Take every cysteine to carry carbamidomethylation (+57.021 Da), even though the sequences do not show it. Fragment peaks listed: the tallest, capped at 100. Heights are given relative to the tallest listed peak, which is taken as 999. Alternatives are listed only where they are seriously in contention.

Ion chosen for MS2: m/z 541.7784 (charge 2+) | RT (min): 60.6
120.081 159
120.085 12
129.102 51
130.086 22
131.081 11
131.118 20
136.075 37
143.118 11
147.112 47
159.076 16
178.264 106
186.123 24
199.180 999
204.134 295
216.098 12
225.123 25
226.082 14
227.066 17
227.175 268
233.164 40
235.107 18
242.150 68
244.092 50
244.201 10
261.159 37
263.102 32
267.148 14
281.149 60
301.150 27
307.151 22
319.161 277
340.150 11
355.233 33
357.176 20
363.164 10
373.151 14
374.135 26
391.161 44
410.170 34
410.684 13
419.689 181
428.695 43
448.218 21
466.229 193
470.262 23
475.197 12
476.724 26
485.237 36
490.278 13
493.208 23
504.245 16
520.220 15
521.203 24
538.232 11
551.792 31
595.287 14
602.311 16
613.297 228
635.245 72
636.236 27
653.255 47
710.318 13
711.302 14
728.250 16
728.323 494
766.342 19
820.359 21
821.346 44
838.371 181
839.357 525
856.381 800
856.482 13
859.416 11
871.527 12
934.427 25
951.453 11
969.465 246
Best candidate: LLQDFFS[+27.9949]GK
ID confidence: 90%
Calculated monoisotopic mass: 1081.5444 Da; Error: -2.0 ppm; Intensity explained: 86%; Backbone bonds with an ion: 8 of 8; From protein: Heat shock 70 kDa protein 6 (HSPA6, A0A8I5NPA2); Position in protein: 322-330; Measured neutral mass: 1081.542 Da; Stretches of unproven order: none
Matched peaks: imm. F = 120.081, y1-18 = 129.102, y1-17 = 130.086, y1 = 147.112, y2-18 = 186.123, a2 = 199.180, y2 = 204.134, QD-28 internal = 216.098, b2 = 227.175, DF-28 internal = 235.107, LQ internal = 242.150, QD internal = 244.092, DF internal = 263.102, y3-18 = 301.150, y5^2+ = 307.151, y3 = 319.161, b3 = 355.233, LQD internal = 357.176, QDF internal = 391.161, DFF internal = 410.170, y7-18^2+ = 419.689, y7^2+ = 428.695, y4-18 = 448.218, y4 = 466.229, b4 = 470.262, y8-17^2+ = 476.724, y8^2+ = 485.237, LQDF internal = 504.245, QDFF internal = 538.232, y5-18 = 595.287, y5 = 613.297, y6-18 = 710.318, y6-17 = 711.302, y6 = 728.323, y7-18 = 838.371, y7-17 = 839.357, y7 = 856.381, y8-18 = 951.453, y8 = 969.465

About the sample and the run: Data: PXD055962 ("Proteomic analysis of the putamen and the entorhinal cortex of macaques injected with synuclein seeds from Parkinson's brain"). Experimental condition: organism: Papio (baboon). The proteins were cleaved with trypsin. Instrument used: Orbitrap Fusion Lumos. Fragmentation used: HCD.